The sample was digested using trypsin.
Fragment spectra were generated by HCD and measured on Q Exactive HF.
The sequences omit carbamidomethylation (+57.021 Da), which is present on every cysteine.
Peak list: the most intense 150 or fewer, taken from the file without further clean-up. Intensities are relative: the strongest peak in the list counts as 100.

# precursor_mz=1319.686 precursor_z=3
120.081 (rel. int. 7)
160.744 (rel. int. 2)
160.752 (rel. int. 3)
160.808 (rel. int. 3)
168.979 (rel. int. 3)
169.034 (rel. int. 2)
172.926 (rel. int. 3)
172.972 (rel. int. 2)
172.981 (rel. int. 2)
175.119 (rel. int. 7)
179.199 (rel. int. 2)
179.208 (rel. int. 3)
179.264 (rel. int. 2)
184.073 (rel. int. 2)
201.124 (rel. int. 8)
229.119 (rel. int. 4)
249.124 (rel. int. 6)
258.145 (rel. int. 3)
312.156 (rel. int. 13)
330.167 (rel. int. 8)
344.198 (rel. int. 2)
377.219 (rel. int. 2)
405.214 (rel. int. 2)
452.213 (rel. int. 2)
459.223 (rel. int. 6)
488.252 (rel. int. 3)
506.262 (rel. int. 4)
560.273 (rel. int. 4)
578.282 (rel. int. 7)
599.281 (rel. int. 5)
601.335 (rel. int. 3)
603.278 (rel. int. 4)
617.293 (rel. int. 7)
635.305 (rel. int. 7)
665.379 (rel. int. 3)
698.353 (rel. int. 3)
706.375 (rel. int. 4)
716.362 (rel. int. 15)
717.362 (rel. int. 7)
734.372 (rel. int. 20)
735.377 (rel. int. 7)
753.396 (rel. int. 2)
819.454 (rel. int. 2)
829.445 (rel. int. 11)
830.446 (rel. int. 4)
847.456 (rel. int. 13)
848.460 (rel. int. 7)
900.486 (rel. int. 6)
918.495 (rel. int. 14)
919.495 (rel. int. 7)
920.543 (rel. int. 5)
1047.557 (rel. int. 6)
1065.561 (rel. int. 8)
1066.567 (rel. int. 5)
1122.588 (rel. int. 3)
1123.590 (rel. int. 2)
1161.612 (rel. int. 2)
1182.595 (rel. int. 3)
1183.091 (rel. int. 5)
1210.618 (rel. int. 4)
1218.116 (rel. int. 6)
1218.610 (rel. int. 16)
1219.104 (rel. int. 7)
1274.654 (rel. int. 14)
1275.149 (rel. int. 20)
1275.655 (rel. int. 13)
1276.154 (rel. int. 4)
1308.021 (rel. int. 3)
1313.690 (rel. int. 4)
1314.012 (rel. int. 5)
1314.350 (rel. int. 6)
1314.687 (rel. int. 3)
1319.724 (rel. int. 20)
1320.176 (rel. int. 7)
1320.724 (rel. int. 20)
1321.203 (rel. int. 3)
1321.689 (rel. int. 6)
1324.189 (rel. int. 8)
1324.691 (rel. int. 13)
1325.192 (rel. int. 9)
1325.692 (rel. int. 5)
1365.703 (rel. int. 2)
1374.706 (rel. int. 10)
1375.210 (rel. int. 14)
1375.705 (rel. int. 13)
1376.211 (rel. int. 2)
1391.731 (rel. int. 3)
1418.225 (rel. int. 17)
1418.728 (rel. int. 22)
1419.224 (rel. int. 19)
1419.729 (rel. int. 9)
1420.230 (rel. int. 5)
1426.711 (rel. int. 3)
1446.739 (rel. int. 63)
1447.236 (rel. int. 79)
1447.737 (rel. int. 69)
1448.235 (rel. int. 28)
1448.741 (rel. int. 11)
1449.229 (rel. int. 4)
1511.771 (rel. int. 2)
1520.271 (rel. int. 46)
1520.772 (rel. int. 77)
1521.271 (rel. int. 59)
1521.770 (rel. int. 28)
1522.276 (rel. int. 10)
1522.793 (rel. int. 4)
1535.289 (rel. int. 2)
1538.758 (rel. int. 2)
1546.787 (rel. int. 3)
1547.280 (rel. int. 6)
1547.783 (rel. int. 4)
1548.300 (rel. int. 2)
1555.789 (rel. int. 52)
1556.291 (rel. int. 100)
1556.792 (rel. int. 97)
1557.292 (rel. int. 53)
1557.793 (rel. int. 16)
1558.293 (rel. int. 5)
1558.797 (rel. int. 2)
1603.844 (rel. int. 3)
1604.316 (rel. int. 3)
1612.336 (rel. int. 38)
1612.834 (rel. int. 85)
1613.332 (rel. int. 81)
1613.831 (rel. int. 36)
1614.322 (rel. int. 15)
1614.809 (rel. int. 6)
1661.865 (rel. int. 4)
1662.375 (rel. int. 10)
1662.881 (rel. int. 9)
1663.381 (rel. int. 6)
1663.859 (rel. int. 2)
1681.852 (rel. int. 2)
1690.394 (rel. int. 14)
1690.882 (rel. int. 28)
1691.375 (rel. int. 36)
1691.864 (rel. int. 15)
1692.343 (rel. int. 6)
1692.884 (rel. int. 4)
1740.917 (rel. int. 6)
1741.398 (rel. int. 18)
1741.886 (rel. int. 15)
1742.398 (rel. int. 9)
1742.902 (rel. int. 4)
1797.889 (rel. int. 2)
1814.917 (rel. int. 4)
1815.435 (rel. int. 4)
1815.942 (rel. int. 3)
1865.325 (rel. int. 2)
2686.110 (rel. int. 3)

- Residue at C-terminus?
  Arginine, R.

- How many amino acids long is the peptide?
  Length: 34 residues.

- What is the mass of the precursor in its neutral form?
  The value is 3956.036 Da, the product of (m/z − 1.00728) and 3.

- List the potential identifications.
  DLTFTGVIAFGSTVIACILYFIEMMNEVRPFVFR
Conf.: 0.99

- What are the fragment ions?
  - 175.119: y1 +R
- 665.379: y5
- 920.543: y7 +VR
- 1814.917: y14
- 1182.595: y18²⁺
- 1218.116: y19²⁺ +A
- 1274.654: y20²⁺ +I
- 1324.189: y21²⁺ +V
- 1374.706: y22²⁺ +T
- 1418.225: y23²⁺ +S
- 1446.739: y24²⁺ +G
- 1520.271: y25²⁺ +F
- 1555.789: y26²⁺ +A
- 1612.336: y27²⁺ +I
- 1661.865: y28²⁺ +V
- 1690.394: y29²⁺ +G
- 1740.917: y30²⁺ +T
- 229.119: b2 +DL
- 330.167: b3 +T
- 578.282: b5 +FT
- 635.305: b6 +G
- 734.372: b7 +V
- 847.456: b8 +I
- 918.495: b9 +A
- 1065.561: b10 +F
- 1122.588: b11 +G
- 1797.889: y14-NH3
- 1365.703: y22-H2O²⁺
- 1511.771: y25-NH3²⁺
- 1546.787: y26-H2O²⁺
- 1547.280: y26-NH3²⁺
- 1681.852: y29-NH3²⁺
- 312.156: b3-H2O
- 459.223: b4-H2O
- 560.273: b5-H2O
- 617.293: b6-H2O
- 716.362: b7-H2O
- 829.445: b8-H2O
- 900.486: b9-H2O
- 1047.557: b10-H2O
- 1391.731: b14-H2O
- 201.124: a2
- 706.375: a7
- 1313.690: precursor-H2O³⁺
- 249.124: int(TF)
- 258.145: int(TGV)
- 344.198: int(PFV)
- 405.214: int(FTGV)
- 120.081: imm F
- 717.362: b7-H2O 13C
- 735.377: b7 13C
- 830.446: b8-H2O 13C
- 848.460: b8 13C
- 919.495: b9 13C
- 1066.567: b10 13C
- 1123.590: b11 13C
- 1183.091: y18²⁺ 13C
- 1218.610: y19²⁺ 13C
- 1219.104: y19²⁺ 13C2
- 1275.149: y20²⁺ 13C
- 1275.655: y20²⁺ 13C2
- 1276.154: y20²⁺ 13C3
- 1324.691: y21²⁺ 13C
- 1325.192: y21²⁺ 13C2
- 1325.692: y21²⁺ 13C3
- 1375.210: y22²⁺ 13C
- 1375.705: y22²⁺ 13C2
- 1376.211: y22²⁺ 13C3
- 1418.728: y23²⁺ 13C
- 1419.224: y23²⁺ 13C2
- 1419.729: y23²⁺ 13C3
- 1447.236: y24²⁺ 13C
- 1447.737: y24²⁺ 13C2
- 1448.235: y24²⁺ 13C3
- 1520.772: y25²⁺ 13C
- 1521.271: y25²⁺ 13C2
- 1521.770: y25²⁺ 13C3
- 1547.783: y26-NH3²⁺ 13C
- 1556.291: y26²⁺ 13C
- 1556.792: y26²⁺ 13C2
- 1557.292: y26²⁺ 13C3
- 1612.834: y27²⁺ 13C
- 1613.332: y27²⁺ 13C2
- 1613.831: y27²⁺ 13C3
- 1662.375: y28²⁺ 13C
- 1662.881: y28²⁺ 13C2
- 1663.381: y28²⁺ 13C3
- 1690.882: y29²⁺ 13C
- 1691.375: y29²⁺ 13C2
- 1691.864: y29²⁺ 13C3

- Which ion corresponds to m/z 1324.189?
  m/z 1324.189 is due to y21²⁺, that is, the last 21 residues (VIACILYFIEMMNEVRPFVFR), charge 2+.

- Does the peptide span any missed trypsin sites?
  Missed sites: 0.